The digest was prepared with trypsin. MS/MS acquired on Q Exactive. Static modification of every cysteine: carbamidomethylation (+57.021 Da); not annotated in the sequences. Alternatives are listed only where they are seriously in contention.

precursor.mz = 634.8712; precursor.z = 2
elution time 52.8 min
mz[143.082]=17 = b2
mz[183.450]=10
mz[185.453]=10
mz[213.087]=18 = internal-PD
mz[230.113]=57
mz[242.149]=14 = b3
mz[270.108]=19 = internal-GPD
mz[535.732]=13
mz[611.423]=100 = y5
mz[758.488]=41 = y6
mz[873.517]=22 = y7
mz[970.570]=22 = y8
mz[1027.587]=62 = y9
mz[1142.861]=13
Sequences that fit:
1. AAVGPDFPIILR [99%]
Elemental formula: C60H97N15O15
Calculated monoisotopic mass: 1267.7289 Da
Precursor neutral mass: 1267.728 Da
Order not fixed by the main ion series: P8-R12